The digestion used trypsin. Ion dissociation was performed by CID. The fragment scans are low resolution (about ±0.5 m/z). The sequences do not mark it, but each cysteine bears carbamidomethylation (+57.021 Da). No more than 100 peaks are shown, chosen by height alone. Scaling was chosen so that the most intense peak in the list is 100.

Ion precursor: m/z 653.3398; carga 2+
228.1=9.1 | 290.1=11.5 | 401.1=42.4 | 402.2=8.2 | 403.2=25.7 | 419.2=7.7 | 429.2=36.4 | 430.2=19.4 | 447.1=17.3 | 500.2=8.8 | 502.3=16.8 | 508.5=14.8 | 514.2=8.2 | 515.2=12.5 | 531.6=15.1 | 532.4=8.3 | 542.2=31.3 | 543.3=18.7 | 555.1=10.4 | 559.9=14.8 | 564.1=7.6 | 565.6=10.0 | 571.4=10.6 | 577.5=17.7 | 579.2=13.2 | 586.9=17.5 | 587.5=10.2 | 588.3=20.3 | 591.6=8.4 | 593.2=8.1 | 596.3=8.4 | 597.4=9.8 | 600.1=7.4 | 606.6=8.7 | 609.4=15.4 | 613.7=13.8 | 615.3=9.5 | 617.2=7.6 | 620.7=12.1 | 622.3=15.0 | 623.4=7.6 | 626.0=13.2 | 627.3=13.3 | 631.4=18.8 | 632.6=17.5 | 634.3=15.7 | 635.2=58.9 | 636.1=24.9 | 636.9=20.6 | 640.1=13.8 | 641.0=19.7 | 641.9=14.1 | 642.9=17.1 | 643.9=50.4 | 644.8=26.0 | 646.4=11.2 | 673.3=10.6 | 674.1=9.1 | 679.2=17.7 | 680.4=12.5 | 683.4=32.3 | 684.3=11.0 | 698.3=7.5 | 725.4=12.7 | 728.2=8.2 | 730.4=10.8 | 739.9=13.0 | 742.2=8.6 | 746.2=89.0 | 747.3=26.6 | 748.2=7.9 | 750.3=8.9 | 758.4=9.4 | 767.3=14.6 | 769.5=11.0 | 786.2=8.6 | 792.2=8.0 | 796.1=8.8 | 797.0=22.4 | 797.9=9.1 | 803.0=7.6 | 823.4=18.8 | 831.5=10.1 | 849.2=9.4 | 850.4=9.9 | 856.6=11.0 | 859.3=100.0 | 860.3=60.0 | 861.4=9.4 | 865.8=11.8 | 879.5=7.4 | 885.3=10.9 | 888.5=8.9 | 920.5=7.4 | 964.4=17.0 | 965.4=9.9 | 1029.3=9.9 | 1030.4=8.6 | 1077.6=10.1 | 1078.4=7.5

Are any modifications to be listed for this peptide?
Modifications to report: none.

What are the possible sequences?
EFGIIDEVIDR
Chance of being right: 99%

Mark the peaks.
290.1 [y2], 403.2 [y3], 419.2 [a4], 429.2 [b4-H2O], 447.1 [b4], 502.3 [y4], 542.2 [b5-H2O], 631.4 [y5], 643.9 [precursor-H2O^2+], 746.2 [y6], 747.3 [y6 isotope], 859.3 [y7], 860.3 [y7 isotope], 1029.3 [y9]

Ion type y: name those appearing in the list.
y2, y3, y4, y5, y6, y7 and y9.

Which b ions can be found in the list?
b4.

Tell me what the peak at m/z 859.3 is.
m/z 859.3 represents y7, namely the last 7 residues (IDEVIDR), charge 1+.

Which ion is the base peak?
The identity of the m/z 859.3 peak is y7: the last 7 residues (IDEVIDR), charge 1+.